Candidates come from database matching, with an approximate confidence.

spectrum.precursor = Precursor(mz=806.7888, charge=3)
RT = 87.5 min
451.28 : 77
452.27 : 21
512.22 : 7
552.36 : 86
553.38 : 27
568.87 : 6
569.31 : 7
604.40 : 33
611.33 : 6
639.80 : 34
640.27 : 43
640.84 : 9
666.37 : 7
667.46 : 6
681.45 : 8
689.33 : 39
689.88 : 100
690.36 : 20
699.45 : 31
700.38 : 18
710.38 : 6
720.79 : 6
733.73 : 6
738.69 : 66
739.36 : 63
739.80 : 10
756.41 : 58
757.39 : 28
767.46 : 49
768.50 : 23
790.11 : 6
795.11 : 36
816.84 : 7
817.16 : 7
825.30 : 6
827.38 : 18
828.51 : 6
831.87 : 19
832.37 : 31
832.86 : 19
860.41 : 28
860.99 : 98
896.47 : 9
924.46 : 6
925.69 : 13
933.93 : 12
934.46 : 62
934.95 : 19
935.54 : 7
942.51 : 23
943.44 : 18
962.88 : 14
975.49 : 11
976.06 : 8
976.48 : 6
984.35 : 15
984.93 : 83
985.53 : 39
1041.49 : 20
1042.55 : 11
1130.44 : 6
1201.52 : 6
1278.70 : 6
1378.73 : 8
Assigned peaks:
451.28 y1
552.36 y2
569.31 b9++
604.40 b10++
640.27 b11++
666.37 b3
681.45 y3-H2O
689.88 b12++
699.45 y3
700.38 y3 iso1
738.69 b13++
756.41 y4
757.39 y4 iso1
767.46 b4
768.50 b4 iso1
827.38 y5
828.51 y5 iso1
832.37 b15++
860.41 b16++
934.46 b17++
935.54 b6
942.51 y6
984.93 b18++
1041.49 y7
1042.55 y7 iso1
1278.70 b11
1378.73 y12-H2O
Best candidate: (tmtpro)-FTLTPASGGAAVVDAGFTK(tmtpro)
Confidence: 99%
Elemental formula: C98[13C]14H178N22[15N]4O32
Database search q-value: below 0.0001
From protein: MucB/RseB N-terminal domain-containing protein (KY5_4729, A0A291QE18)
Residues: 263-281
Observed mass: 2417.345 Da
Stretches of unproven order: F1-L3, P5-A6, S7-G9

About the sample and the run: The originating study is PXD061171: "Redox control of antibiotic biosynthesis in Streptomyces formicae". The analysed material came from Streptomyces formicae. Sample conditions: material: whole-cell biomass; medium: SFM agar; time: 5 days growth. Enzyme used for proteolysis: trypsin. Acquired on Orbitrap Eclipse with CID. Low-resolution MS/MS; allow 0.5 m/z on fragment masses.